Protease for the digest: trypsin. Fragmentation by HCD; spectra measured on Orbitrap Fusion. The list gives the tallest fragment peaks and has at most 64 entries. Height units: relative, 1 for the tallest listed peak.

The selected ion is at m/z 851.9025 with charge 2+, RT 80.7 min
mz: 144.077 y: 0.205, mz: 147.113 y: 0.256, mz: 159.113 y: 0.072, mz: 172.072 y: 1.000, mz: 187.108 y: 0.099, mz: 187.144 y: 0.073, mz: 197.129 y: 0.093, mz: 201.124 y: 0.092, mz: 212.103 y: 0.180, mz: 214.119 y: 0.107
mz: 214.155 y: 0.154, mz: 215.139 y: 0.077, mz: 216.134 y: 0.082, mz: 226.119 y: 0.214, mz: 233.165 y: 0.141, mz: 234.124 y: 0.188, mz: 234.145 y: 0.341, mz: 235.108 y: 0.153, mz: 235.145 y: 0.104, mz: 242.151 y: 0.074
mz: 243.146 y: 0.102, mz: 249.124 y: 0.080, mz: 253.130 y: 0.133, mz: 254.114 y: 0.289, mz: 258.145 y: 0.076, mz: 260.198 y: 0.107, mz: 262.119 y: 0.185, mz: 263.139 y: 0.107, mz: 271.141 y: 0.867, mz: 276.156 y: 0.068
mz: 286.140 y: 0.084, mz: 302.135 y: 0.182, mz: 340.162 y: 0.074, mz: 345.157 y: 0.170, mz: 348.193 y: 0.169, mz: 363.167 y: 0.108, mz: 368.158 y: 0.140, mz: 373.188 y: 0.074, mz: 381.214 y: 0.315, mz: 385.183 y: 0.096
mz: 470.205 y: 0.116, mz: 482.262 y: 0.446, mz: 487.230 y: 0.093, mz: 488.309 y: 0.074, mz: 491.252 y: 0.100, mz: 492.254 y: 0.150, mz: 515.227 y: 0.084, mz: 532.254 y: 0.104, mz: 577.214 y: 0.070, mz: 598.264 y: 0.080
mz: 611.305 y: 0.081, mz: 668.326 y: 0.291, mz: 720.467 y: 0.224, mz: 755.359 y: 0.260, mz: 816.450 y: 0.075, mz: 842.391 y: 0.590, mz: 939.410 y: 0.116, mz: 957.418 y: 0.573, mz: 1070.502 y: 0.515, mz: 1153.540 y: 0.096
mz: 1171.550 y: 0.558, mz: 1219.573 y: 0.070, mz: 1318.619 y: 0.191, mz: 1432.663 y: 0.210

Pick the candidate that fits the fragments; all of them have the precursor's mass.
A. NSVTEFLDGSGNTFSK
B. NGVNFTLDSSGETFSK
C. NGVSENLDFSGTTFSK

Option B.

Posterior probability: 99%
Matched peaks:
- a2, 144.077
- y1, 147.113
- b2, 172.072
- int(TL-CO), 187.144
- int(TL-H2O), 197.129
- int(VN), 214.119
- int(TL), 215.139
- y2-H2O, 216.134
- int(NF-CO), 234.124
- y2, 234.145
- int(FS), 235.108
- a3, 243.146
- int(FT), 249.124
- b3-H2O, 253.130
- b3-NH3, 254.114
- int(NF), 262.119
- b3, 271.141
- int(NFT-H2O), 345.157
- int(NFT), 363.167
- b4-NH3, 368.158
- y3, 381.214
- b4, 385.183
- y9-H2O++, 470.205
- y4, 482.262
- b5-NH3, 515.227
- b5, 532.254
- y5, 611.305
- y6, 668.326
- y7, 755.359
- y8, 842.391
- y9-H2O, 939.410
- y9, 957.418
- y10, 1070.502
- y11-H2O, 1153.540
- y11, 1171.550
- y12, 1318.619
- y13, 1432.663